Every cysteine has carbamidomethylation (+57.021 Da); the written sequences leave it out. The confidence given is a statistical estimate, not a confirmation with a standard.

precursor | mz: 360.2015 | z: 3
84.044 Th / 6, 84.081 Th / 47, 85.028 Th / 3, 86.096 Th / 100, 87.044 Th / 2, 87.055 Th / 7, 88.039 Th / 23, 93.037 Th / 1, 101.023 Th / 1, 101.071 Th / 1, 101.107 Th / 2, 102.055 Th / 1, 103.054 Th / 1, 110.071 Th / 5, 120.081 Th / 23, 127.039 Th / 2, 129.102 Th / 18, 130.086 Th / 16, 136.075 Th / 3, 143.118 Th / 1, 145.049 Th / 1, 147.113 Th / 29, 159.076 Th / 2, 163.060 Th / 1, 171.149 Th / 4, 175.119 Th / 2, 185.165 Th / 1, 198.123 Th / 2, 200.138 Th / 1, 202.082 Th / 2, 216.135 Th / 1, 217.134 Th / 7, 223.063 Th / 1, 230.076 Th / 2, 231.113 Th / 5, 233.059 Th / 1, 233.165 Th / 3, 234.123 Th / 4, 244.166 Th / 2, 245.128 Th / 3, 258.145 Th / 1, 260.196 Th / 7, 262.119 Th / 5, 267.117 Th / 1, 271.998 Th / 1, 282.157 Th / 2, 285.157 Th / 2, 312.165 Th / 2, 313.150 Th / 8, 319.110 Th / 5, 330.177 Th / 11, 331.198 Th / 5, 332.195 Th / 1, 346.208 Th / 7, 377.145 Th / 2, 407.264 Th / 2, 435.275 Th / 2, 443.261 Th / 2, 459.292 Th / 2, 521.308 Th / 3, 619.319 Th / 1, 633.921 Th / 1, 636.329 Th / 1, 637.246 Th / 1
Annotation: 84.081 is imm K-NH3, 86.096 is imm L/I, 87.055 is imm N, 88.039 is imm D, 101.107 is a1, 120.081 is imm F, 129.102 is y1-H2O, 130.086 is y1-NH3, 147.113 is y1, 198.123 is b2-H2O, 202.082 is internal SN, 216.135 is b2, 230.076 is internal DN, 234.123 is internal NF-CO, 260.196 is y2, 262.119 is internal NF, 312.165 is b3-H2O, 313.150 is b3-NH3, 330.177 is b3, 377.145 is internal DNF, 407.264 is y3, 443.261 is b4, 521.308 is y4, 636.329 is y5
Proposed sequence: KSNLDNFIK (99%)
Formula: C48H79N13O15
Monoisotopic mass: 1077.5819 Da
Explained intensity: 77%
Organism: Helicobacter pylori

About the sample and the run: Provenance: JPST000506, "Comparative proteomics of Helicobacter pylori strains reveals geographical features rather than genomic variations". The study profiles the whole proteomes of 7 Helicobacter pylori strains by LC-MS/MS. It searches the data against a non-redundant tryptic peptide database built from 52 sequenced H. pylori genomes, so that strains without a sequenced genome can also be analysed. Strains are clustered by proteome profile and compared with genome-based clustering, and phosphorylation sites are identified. Protein digestion was performed with trypsin.